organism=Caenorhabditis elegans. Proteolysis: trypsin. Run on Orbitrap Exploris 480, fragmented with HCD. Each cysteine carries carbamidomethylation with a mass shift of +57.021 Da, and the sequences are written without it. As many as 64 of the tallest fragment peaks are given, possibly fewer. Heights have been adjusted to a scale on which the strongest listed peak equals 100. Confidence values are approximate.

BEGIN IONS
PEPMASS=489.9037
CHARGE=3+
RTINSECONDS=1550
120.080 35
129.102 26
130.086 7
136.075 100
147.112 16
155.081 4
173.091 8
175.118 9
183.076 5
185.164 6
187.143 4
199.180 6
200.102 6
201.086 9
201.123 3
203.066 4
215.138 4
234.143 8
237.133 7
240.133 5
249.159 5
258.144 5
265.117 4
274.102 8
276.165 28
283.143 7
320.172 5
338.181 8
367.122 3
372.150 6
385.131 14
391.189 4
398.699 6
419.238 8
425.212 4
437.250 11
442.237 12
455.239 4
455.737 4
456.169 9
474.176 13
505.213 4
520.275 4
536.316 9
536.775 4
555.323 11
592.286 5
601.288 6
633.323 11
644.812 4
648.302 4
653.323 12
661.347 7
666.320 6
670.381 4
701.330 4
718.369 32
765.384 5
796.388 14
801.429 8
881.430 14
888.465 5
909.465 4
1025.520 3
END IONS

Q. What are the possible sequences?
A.
  EASDAIYGGEQISK [99%]

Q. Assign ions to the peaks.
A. y_1+ (147.112) | y_2+ (234.143) | y_6+ (661.347) | y_7+ (718.369) | y_8+ (881.430) | b_2+ (201.086) | b_5+ (474.176) | y_1-H2O+ (129.102) | y_1-NH3+ (130.086) | b_2-H2O+ (183.076) | b_4-H2O+ (385.131) | b_5-H2O+ (456.169) | a_2+ (173.091) | internal ASD (274.102) | internal GGEQ (372.150) | immonium Y (136.075)

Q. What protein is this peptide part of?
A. Laminin-like protein lam-2 (lam-2, Q18823), residues 1233 to 1246.

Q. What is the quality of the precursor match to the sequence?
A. Taking 489.9036 as the calculated m/z, the error equals +0.3 ppm.

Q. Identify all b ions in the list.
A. b2 and b5.